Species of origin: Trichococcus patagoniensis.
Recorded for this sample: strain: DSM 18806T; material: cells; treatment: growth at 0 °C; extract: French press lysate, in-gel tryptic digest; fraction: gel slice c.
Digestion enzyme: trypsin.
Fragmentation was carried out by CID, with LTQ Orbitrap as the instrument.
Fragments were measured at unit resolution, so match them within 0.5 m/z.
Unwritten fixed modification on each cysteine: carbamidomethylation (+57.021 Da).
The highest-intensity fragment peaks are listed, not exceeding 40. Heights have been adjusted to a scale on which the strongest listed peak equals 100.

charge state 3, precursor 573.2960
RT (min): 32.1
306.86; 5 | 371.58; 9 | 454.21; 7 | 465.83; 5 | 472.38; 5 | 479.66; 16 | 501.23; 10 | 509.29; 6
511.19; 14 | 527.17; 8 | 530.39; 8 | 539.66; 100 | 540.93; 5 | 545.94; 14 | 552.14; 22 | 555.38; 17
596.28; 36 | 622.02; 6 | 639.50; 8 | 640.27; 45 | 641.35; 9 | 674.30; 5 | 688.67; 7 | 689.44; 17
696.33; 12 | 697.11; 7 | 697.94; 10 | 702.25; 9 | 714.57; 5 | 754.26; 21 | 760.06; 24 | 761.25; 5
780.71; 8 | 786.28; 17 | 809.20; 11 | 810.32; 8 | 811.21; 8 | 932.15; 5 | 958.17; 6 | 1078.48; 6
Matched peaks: y5 at 689.44 | y6 +A at 760.06 | y7++ +M(ox) at 454.21 | y9++ +GG at 511.19 | y10 +G at 1078.48 | y10++ at 539.66 | y11++ +I at 596.28 | y13++ +VL at 702.25 | b5 at 527.17 | b6 +I at 640.27 | b8 +GG at 754.26 | b10 +GM(ox) at 958.17 | b10++ at 479.66 | b15++ at 786.28 | b6 isotope at 641.35 | y6 isotope at 761.25
Best candidate: ADKVLIGGGM(ox)AYTFMK, 99%
Mods: oxidation on M10
Chemical formula: C77H124N18O22S2
Error: +4.8 ppm
Matched intensity: 62%
Bonds covered: 9 of 15
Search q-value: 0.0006
Protein match: Phosphoglycerate kinase (pgk, A0A2T5IN96)
Residues: 217-232
Species: Trichococcus patagoniensis
Neutral mass: 1716.866 Da
Order not fixed by the main ion series: A1-K3, V4-L5, Y12-M15